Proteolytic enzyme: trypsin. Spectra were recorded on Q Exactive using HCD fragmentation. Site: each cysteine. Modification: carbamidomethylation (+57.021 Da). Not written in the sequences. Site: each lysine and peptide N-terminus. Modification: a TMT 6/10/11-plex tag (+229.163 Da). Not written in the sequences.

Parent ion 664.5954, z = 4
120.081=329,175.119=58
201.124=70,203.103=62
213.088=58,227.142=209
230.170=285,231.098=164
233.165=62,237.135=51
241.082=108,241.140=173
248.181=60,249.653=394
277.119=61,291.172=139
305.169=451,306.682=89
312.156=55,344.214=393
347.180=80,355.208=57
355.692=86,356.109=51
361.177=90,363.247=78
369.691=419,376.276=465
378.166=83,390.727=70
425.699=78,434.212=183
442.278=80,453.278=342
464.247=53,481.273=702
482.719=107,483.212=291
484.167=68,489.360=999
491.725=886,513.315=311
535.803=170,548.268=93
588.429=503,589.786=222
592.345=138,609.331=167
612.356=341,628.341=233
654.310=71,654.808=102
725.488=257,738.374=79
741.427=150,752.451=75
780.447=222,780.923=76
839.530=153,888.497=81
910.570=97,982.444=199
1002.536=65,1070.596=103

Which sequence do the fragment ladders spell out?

Precursor: m/z 664.5954; charge: 4+; neutral mass: 2654.352 Da.

y ladder, read from the C-terminal end, beginning with water plus a proton (19.018):
y1 376.276: +357.258 = K(+229.16)
y2 489.360: +113.084 = L/I
y3 588.429: +99.069 = V
y4 725.488: +137.059 = H
y5 839.530: +114.042 = N
y6 910.570: +71.040 = A
y7 1070.596: +160.026 = C(+57.02)
From the last y ion to the intact peptide (MH+): 1584.76 = a gap, left open

b ladder as read from the N-terminus, with a proton (1.007) as the base:
b1 344.214: +343.207 = N with the terminal +229.16
b2 481.273: +137.059 = H
b3 609.331: +128.058 = Q
b4 738.374: +129.043 = E
b6 982.444: +244.070 = possibly D + E, or M(+15.99) + P

Between the cleavages of b 982.444 and y 1070.596, by the precursor mass: 603.33 = a gap, left open

Combined: NHQE[gap 244.070][gap 603.33]CANHVLK. These steps give only the mass of each gap. L is written for L/I.

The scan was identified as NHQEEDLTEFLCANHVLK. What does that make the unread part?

ED weighs 244.070, for the gap of 244.070.
LTEFL weighs 603.327, for the gap of 603.33.
The peptide's calculated mass is 2654.353 Da.

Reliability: confident, 99%
Peaks accounted for: 120.081 is imm(F), 203.103 is int TE-CO, 213.088 is int TE-H2O, 230.170 is cleaved tag, 231.098 is int TE, 237.135 is int HV, 241.140 is b2++, 277.119 is int EF, 305.169 is b3++, 344.214 is b1+, 361.177 is b4-NH3++, 363.247 is y4++, 369.691 is b4++, 376.276 is y1+, 378.166 is int TEF, 425.699 is b5-NH3++, 434.212 is b5++, 453.278 is a2+, 464.247 is b2-NH3+, 481.273 is b2+, 482.719 is b6-H2O++, 483.212 is b6-NH3++, 489.360 is y2+, 491.725 is b6++, 535.803 is y7++, 548.268 is b7++, 588.429 is y3+, 589.786 is b8-H2O++, 592.345 is y8++, 609.331 is b3+, 654.310 is b9-H2O++, 654.808 is b9-H2O++ 13C, 725.488 is y4+, 738.374 is b4+, 780.923 is y11++, 839.530 is y5+, 910.570 is y6+, 982.444 is b6+, 1070.596 is y7+